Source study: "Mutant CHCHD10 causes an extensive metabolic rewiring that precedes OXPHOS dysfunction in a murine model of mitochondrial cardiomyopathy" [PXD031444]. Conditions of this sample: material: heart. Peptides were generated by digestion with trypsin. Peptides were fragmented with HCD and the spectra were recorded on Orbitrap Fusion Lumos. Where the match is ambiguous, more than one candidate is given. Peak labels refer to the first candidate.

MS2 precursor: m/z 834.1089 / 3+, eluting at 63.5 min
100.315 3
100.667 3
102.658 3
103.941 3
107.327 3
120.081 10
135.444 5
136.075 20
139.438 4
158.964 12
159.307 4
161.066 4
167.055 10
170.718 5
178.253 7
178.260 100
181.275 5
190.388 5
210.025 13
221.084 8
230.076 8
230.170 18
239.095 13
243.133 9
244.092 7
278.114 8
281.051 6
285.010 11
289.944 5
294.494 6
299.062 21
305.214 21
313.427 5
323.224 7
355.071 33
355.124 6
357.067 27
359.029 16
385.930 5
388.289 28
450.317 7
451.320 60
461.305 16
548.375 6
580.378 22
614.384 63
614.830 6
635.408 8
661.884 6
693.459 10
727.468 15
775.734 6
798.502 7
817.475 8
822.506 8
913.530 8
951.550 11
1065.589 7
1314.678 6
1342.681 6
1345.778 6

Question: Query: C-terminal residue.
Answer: K, that is, lysine.

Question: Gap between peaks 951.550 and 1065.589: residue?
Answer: The separation is 114.039, consistent with asparagine (N) at residue mass 114.043.

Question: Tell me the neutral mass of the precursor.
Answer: That works out to 2499.305 Da: (m/z − 1.00728) × 3.

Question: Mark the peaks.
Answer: 120.081 F immonium | 136.075 Y immonium | 305.214 intact tag | 451.320 y1+ | 580.378 b2+ | 614.384 y2+ | 614.830 b7++ | 693.459 b3+ | 727.468 y3+ | 798.502 y4+ | 822.506 b4+ | 913.530 y5+ | 951.550 b5+ | 1065.589 b6+

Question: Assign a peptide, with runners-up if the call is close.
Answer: FK[TMTpro]LEENYNMNDALYK[TMTpro] (99%)